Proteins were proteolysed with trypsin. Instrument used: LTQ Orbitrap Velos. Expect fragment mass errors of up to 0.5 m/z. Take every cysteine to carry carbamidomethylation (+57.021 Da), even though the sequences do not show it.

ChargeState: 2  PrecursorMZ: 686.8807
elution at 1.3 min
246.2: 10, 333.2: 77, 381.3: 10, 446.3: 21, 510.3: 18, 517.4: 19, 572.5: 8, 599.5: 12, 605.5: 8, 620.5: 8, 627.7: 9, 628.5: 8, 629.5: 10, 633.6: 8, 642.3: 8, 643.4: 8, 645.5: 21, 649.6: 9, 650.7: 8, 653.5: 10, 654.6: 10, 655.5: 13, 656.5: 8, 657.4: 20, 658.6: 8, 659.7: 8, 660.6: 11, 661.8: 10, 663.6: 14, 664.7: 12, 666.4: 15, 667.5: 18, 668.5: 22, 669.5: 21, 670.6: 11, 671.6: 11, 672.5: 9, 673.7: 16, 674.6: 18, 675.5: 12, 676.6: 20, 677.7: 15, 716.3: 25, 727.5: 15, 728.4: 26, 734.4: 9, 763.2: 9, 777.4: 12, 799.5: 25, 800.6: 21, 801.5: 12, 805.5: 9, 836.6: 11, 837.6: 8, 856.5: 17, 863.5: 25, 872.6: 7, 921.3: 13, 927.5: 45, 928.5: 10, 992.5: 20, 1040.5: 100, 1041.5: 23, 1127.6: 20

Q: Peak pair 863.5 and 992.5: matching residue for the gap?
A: That is a gap of 129.0, so it matches glutamate (E) (residue mass 129.0).

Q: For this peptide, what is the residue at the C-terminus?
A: Lysine, K.

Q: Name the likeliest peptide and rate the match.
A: GLPIEFGNVWLK
Match confidence: near certain
Competing matches: none

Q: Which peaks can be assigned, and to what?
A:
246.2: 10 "?", 333.2: 77 "?", 381.3: 10 "b(4)", 446.3: 21 "y(3)", 510.3: 18 "b(5)", 517.4: 19 "?", 572.5: 8 "?", 599.5: 12 "?", 605.5: 8 "?", 620.5: 8 "?", 627.7: 9 "?", 628.5: 8 "?", 629.5: 10 "?", 633.6: 8 "?", 642.3: 8 "y(5)-NH3", 643.4: 8 "?", 645.5: 21 "?", 649.6: 9 "?", 650.7: 8 "?", 653.5: 10 "?", 654.6: 10 "?", 655.5: 13 "?", 656.5: 8 "?", 657.4: 20 "b(6)", 658.6: 8 "?", 659.7: 8 "?", 660.6: 11 "?", 661.8: 10 "?", 663.6: 14 "?", 664.7: 12 "?", 666.4: 15 "?", 667.5: 18 "?", 668.5: 22 "?", 669.5: 21 "?", 670.6: 11 "?", 671.6: 11 "?", 672.5: 9 "?", 673.7: 16 "?", 674.6: 18 "?", 675.5: 12 "?", 676.6: 20 "?", 677.7: 15 "?", 716.3: 25 "y(6)", 727.5: 15 "?", 728.4: 26 "?", 734.4: 9 "?", 763.2: 9 "?", 777.4: 12 "?", 799.5: 25 "?", 800.6: 21 "?", 801.5: 12 "?", 805.5: 9 "?", 836.6: 11 "?", 837.6: 8 "?", 856.5: 17 "?", 863.5: 25 "y(7)", 872.6: 7 "?", 921.3: 13 "?", 927.5: 45 "b(9)", 928.5: 10 "b(9) iso1", 992.5: 20 "y(8)", 1040.5: 100 "?", 1041.5: 23 "?", 1127.6: 20 "?"

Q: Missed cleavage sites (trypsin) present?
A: No site was missed.